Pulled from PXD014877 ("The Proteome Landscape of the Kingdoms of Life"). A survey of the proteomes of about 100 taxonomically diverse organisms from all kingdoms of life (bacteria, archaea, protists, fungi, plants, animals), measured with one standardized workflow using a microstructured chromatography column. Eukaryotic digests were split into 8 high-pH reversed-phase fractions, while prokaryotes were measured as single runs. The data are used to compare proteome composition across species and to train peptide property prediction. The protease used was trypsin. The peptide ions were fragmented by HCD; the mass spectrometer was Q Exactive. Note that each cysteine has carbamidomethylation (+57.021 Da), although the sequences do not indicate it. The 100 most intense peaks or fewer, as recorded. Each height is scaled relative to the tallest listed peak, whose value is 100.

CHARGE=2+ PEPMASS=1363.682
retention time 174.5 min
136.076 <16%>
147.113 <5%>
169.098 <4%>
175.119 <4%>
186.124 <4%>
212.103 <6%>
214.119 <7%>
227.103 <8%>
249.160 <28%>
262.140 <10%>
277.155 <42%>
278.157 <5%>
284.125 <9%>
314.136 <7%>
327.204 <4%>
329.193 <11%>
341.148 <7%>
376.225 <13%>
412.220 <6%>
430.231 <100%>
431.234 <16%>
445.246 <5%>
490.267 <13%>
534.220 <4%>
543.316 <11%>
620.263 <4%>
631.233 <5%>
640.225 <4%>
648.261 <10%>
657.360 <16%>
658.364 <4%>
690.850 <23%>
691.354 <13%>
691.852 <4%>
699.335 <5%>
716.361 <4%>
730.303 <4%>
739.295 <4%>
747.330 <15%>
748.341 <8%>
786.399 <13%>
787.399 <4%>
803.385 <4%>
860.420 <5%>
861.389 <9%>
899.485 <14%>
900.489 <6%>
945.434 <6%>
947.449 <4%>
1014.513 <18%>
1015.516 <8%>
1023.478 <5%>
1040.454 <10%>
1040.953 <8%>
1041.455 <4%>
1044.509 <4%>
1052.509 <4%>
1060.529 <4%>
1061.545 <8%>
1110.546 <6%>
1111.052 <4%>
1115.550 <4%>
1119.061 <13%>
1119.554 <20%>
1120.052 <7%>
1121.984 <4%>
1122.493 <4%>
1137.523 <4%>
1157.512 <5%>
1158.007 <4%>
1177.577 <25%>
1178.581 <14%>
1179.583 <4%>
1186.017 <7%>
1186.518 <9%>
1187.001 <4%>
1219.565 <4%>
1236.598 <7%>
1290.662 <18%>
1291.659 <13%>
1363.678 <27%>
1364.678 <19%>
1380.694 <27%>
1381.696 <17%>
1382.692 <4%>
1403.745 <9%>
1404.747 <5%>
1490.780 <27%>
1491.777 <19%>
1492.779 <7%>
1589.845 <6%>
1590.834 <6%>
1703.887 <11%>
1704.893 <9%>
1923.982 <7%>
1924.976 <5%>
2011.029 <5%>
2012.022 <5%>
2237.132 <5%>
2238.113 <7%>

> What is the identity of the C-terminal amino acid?
K = lysine.

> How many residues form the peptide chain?
It contains 24 residues.

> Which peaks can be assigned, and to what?
147.113 y(1) +K | 262.140 y(2) +D | 430.231 y(4) +PA | 543.316 y(5) +L | 657.360 y(6) +N | 786.399 y(7) +E | 899.485 y(8) +L | 1014.513 y(9) +D | 1177.577 y(10) +Y | 1290.662 y(11) +L | 1403.745 y(12) +L | 1490.780 y(13) +S | 1589.845 y(14) +V | 1703.887 y(15) +N | 1923.982 y(17) +GY | 1119.061 y(20)²⁺ +PES | 277.155 b(2) +YL | 376.225 b(3) +V | 490.267 b(4) +N | 716.361 b(6) +PE | 860.420 b(8) +SG | 1023.478 b(9) +Y | 1137.523 b(10) +N | 1236.598 b(11) +V | 412.220 y(4)-H2O | 1110.546 y(20)-NH3²⁺ | 699.335 b(6)-NH3 | 1219.565 b(11)-NH3 | 249.160 a(2) | 1363.678 prec²⁺ | 169.098 int(PA) | 186.124 int(VN-CO) | 212.103 int(NP) | 214.119 int(VN) | 227.103 int(PE) | 284.125 int(PAD) | 314.136 int(PES) | 327.204 int(LVN) | 341.148 int(NPE) | 534.220 int(PESGY) | 648.261 int(PESGYN) | 136.076 imm Y | 278.157 b(2) iso1 | 431.234 y(4) iso1 | 658.364 y(6) iso1 | 787.399 y(7) iso1 | 900.489 y(8) iso1 | 1015.516 y(9) iso1 | 1111.052 y(20)-NH3²⁺ iso1 | 1119.554 y(20)²⁺ iso1 | 1120.052 y(20)²⁺ iso2 | 1178.581 y(10) iso1 | 1179.583 y(10) iso2 | 1291.659 y(11) iso1 | 1404.747 y(12) iso1 | 1491.777 y(13) iso1 | 1492.779 y(13) iso2 | 1704.893 y(15) iso1 | 1924.976 y(17) iso1

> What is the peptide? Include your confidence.
YLVNPESGYNVSLLYDLENLPADK
Reliability: 99%
Other contenders: none in contention

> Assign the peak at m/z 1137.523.
The identity of the m/z 1137.523 peak is b(10): the first 10 residues (YLVNPESGYN), charge 1+.

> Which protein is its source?
Arp2/3 complex 34 kDa subunit (ARPC2, A0A8V0Z9S5, Gallus gallus), residues 83 to 106.

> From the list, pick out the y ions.
y1, y2, y4, y5, y6, y7, y8, y9, y10, y11, y12, y13, y14, y15, y17 and y20.

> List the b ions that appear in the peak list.
b2, b3, b4, b6, b8, b9, b10 and b11.